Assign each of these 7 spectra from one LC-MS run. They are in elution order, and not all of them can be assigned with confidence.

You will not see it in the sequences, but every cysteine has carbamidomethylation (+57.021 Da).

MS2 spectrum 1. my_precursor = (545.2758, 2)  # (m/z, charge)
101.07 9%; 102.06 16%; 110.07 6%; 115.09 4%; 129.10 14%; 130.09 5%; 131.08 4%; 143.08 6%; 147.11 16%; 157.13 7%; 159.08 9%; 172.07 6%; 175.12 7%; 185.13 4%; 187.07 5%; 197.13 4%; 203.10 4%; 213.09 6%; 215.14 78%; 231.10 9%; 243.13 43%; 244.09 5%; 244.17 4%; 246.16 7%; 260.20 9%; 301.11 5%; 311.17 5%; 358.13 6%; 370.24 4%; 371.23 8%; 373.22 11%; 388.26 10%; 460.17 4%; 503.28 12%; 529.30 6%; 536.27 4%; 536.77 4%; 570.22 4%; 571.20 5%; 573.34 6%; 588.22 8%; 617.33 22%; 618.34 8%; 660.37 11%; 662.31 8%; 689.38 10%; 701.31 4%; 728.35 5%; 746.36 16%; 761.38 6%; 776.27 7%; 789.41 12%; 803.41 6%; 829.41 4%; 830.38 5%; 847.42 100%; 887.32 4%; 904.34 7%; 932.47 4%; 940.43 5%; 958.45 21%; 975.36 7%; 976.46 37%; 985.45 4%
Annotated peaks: y1 +K at 147.11 | y2 +L at 260.20 | y3 +Q at 388.26 | y4 +D at 503.28 | y5 +N at 617.33 | y6 +E at 746.36 | y7 +T at 847.42 | y8 +E at 976.46 | b2 +IE at 243.13 | y1-H2O at 129.10 | y1-NH3 at 130.09 | y3-H2O at 370.24 | y3-NH3 at 371.23 | y6-H2O at 728.35 | y7-H2O at 829.41 | y8-H2O at 958.45 | a2 at 215.14 | prec-H2O^2 at 536.27 | int. ET-CO at 203.10 | int. ET-H2O at 213.09 | int. ET at 231.10 | int. EN at 244.09 | int. NDQ at 358.13 | int. TEND at 460.17 | Imm-Q at 101.07 | Imm-E at 102.06 | prec-H2O^2+i at 536.77
Candidate: IETENDQLK
Assignment confidence: high
Competing matches: n/a

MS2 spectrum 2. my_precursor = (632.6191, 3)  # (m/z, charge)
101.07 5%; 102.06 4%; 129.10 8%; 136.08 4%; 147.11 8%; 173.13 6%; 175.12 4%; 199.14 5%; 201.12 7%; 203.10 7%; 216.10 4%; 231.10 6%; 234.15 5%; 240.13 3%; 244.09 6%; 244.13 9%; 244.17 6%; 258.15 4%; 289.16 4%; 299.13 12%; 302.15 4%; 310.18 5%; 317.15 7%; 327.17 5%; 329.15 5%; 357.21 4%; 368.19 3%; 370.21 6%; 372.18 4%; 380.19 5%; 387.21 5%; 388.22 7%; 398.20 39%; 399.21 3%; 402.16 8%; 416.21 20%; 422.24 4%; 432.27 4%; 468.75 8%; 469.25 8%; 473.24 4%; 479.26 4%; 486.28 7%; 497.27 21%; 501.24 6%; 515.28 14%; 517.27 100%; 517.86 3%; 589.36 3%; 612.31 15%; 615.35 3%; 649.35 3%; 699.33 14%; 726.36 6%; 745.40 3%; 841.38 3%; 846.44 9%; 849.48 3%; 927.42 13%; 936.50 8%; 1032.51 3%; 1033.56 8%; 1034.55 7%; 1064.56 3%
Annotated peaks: y1 +K at 147.11 | y2 +P at 244.17 | y4^2 +NE at 244.13 | y6 +PD at 699.33 | y8 +PM at 927.42 | b2 +NE at 244.09 | b8 at 841.38 | y1-H2O at 129.10 | a2 at 216.10 | a3 at 317.15 | Imm-Q at 101.07 | Imm-E at 102.06
Candidate: NETPAAQEQPMPDNEPK
Assignment confidence: fairly high
Competing matches: n/a

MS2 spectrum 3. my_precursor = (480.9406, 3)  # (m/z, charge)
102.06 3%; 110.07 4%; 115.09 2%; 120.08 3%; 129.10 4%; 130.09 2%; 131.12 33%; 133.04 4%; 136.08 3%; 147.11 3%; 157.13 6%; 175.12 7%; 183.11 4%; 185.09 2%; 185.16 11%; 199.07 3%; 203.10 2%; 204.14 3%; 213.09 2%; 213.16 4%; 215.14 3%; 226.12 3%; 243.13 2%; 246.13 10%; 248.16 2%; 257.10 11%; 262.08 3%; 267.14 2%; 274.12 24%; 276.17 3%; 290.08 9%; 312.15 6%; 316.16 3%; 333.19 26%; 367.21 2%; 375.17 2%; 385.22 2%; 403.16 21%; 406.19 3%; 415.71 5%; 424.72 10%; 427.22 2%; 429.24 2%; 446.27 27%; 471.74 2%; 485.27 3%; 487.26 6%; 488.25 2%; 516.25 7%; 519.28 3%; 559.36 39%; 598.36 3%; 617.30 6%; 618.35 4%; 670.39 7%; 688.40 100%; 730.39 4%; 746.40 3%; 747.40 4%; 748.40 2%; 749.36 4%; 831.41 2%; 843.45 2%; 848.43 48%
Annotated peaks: y1 +K at 147.11 | y2 +G at 204.14 | y4 +SD at 406.19 | y5 +I at 519.28 | y6 +V at 618.35 | y7 +Q at 746.40 | b4 at 485.27 | b5 +I at 598.36 | y1-H2O at 129.10 | y1-NH3 at 130.09 | b3-NH3^2 at 185.09 | Imm-E at 102.06
Candidate: KEQVIPQVISDGK
Assignment confidence: fairly high
Competing matches: n/a
Further peaks fit a co-eluting peptide: LCELIGTR, 2+, precursor 481.26. Ions: y1 at 175.12 | b2 at 274.12 | y2 at 276.17 | y3 at 333.19 | b3 at 403.16 | y4 at 446.27 | b4 at 516.25 | y5 at 559.36 | y6 at 688.40 | y7 at 848.43

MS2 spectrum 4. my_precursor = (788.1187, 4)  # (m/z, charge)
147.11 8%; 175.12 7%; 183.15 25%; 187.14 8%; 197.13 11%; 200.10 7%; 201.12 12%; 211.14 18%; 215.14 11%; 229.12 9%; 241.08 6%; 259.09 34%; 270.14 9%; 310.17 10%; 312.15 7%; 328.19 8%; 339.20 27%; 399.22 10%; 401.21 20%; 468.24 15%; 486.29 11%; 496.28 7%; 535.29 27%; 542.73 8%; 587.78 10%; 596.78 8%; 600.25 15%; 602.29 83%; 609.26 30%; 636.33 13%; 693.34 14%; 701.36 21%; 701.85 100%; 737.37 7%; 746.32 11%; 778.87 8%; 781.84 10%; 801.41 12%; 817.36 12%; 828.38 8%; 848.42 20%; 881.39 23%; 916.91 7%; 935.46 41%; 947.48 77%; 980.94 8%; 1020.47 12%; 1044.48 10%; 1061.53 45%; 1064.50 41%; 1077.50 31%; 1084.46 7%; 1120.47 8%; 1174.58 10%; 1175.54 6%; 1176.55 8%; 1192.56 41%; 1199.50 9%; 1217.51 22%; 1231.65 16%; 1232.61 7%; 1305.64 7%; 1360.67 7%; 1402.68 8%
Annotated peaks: y1 +K at 147.11 | y14^2 at 746.32 | y15^2 +A at 781.84 | y16^2 +A at 817.36 | y18^2 +GA at 881.39 | y19^2 +A at 916.91 | y21^2 +GA at 980.94 | y2-NH3 at 201.12
Candidate: FATVPTGGASSAAAGAAGAAAGGDAAEEEKEEEAK
Assignment confidence: low
Competing matches: n/a

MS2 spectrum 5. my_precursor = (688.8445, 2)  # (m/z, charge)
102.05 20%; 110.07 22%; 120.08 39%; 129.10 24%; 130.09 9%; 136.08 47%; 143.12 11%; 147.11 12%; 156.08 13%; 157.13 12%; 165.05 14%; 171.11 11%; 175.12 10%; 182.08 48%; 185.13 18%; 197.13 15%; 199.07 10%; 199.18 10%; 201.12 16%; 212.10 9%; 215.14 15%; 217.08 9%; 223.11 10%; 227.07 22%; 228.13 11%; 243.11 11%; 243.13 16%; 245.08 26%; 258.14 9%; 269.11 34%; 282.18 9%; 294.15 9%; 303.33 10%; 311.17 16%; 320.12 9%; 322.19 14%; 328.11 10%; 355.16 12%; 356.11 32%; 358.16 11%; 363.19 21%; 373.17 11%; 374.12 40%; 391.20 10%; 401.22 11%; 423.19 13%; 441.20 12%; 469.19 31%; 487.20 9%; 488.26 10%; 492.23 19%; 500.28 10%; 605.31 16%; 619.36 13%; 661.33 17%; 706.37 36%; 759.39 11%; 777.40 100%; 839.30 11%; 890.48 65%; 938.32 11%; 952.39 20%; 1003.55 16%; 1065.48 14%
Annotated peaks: y1 +K at 147.11 | y3 +TD at 363.19 | y4 +E at 492.23 | y5 +I at 605.31 | y6 +T at 706.37 | y7 +A at 777.40 | y8 +L at 890.48 | b2 +ED at 245.08 | b3 +E at 374.12 | b4 +L at 487.20 | y1-H2O at 129.10 | y1-NH3 at 130.09 | y7-H2O at 759.39 | b2-H2O at 227.07 | b3-H2O at 356.11 | b4-H2O at 469.19 | a1 at 102.05 | a2 at 217.08 | int. LA-CO at 157.13 | int. LA at 185.13 | int. TI-H2O at 197.13 | int. TI at 215.14 | int. EL at 243.13 | int. DEL at 358.16
Candidate: EDELLATIETDK
Assignment confidence: high
Competing matches: n/a

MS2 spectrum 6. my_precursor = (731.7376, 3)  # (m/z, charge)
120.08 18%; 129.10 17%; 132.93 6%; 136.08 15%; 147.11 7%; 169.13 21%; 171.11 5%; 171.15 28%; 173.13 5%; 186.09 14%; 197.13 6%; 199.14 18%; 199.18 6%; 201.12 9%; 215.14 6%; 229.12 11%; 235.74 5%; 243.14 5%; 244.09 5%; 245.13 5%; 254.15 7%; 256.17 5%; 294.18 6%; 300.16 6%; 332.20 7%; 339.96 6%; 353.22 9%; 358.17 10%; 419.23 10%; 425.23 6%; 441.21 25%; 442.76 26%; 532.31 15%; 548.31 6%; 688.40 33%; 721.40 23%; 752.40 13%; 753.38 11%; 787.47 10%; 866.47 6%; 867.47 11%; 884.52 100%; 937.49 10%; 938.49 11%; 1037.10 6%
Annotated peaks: y1 +K at 147.11 | y3 +GQ at 332.20 | y4 +S at 419.23 | y5 +L at 532.31 | y7 +GV at 688.40 | y8 +V at 787.47 | y9 +P at 884.52 | y9^2 at 442.76 | y14^2 at 721.40 | b2 +VV at 199.14 | b7 at 752.40 | y1-H2O at 129.10 | a2 at 171.15 | int. VP-CO at 169.13 | int. TV-CO at 173.13 | int. GQ at 186.09 | int. VP at 197.13 | int. TV at 201.12 | int. FP at 245.13 | int. PVG at 254.15 | int. VPVG at 353.22 | Imm-F at 120.08 | Imm-Y at 136.08
Candidate: VVYSGVFPPYTVPVGVLSGQK
Assignment confidence: fairly high
Competing matches: n/a

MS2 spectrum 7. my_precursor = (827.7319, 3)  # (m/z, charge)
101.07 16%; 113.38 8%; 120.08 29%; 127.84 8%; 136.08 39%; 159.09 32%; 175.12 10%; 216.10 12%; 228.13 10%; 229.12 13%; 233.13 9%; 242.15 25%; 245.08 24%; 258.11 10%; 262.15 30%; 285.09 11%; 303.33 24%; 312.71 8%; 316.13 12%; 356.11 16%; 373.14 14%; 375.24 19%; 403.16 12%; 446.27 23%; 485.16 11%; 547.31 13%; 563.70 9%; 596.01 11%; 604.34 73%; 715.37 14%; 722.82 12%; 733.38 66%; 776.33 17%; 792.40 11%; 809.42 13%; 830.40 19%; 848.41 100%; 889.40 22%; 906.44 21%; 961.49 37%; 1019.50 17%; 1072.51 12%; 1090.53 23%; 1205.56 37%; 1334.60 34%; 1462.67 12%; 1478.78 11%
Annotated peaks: y1 +R at 175.12 | y2 +S at 262.15 | y3 +L at 375.24 | y4 +A at 446.27 | y5 +T at 547.31 | y6 +G at 604.34 | y7 +E at 733.38 | y8 +D at 848.41 | y9 +L at 961.49 | y10 +E at 1090.53 | y11 +D at 1205.56 | y12 +E at 1334.60 | y13 +Q at 1462.67 | b2 +WE at 316.13 | b3 +S at 403.16 | b7 at 906.44 | y7-H2O at 715.37 | y8-H2O at 830.40 | y13-H2O^2 at 722.82 | b6-NH3 at 776.33 | b7-NH3 at 889.40 | int. LN at 228.13 | int. LD at 229.12 | int. LQ at 242.15 | int. ED at 245.08 | int. QE at 258.11 | int. QED at 373.14 | Imm-Q at 101.07 | Imm-Y at 136.08 | Imm-W at 159.09
Candidate: WESYLNLLQEDELDEGTALSR
Assignment confidence: high
Competing matches: n/a

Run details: Proteins were proteolysed with trypsin. Note that fragmentation was by HCD.